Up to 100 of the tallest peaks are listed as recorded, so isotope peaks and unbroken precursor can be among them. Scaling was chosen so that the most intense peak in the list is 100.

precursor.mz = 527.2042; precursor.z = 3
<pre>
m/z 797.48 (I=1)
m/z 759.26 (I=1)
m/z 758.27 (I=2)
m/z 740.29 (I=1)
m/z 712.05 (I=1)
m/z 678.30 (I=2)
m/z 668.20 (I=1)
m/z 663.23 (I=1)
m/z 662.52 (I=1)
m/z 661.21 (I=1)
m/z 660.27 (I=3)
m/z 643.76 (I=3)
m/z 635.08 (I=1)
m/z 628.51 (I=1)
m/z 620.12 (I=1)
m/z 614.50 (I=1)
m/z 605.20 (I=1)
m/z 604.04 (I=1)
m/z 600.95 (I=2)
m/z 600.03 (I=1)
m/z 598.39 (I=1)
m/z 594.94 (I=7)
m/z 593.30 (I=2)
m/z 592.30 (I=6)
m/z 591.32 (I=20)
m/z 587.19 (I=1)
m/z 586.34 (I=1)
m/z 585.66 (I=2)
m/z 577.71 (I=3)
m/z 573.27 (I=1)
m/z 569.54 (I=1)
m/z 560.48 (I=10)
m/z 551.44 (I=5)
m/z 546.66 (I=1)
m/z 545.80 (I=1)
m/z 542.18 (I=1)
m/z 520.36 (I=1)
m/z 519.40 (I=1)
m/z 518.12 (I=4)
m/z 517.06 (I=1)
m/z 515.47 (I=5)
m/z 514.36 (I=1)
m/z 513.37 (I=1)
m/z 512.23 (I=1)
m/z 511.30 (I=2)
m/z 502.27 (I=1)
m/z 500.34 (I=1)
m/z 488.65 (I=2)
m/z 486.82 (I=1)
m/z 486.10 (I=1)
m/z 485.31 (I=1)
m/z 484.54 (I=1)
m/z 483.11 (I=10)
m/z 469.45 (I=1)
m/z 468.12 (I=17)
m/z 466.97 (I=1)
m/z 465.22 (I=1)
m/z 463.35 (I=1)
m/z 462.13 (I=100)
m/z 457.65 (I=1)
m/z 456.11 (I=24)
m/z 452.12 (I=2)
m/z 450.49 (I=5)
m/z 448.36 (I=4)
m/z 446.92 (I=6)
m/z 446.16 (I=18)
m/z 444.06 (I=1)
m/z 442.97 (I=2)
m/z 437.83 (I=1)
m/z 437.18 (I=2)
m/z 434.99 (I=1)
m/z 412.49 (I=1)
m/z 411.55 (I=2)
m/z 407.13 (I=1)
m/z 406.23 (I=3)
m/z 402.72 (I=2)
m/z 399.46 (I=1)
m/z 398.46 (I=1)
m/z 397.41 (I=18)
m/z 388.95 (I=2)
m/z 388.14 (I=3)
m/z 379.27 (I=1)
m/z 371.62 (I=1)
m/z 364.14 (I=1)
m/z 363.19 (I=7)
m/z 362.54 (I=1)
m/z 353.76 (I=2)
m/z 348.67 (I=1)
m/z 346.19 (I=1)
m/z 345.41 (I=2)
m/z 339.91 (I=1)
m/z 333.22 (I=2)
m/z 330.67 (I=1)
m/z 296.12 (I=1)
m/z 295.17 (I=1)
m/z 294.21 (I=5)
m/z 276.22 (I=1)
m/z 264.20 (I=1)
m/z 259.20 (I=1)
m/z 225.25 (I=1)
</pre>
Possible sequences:
#1 RHS[Phospho]HSHS[Phospho]PMSTR (50%)
#2 RHSHS[Phospho]HS[Phospho]PMSTR (45%)
These differ only in where the modification sits.
Protein: Transformer-2 protein homolog beta (Tra2b, P62996)
Organism: Mus musculus
Measured neutral mass: 1578.591 Da
Peak annotations for the leading candidate: [(446.16, "b7-H3PO4++"), (448.36, "y7++"), (483.11, "y8-H2O++ or y8-NH3++"), (560.48, "y9++ or b9-H3PO4++"), (591.32, "y5"), (592.30, "y5 M+1"), (594.94, "y10-H3PO4++"), (660.27, "y6-H3PO4"), (661.21, "y6-H3PO4 M+1")]

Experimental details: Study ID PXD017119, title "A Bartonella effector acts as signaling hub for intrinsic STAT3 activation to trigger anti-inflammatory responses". The sample was taken from Mus musculus. Recorded for this sample: strain: JAWS II; extract: TiO2 phosphopeptide enrichment. The mass spectrometer was LTQ Orbitrap Elite. Fragment m/z values are accurate only to about 0.5.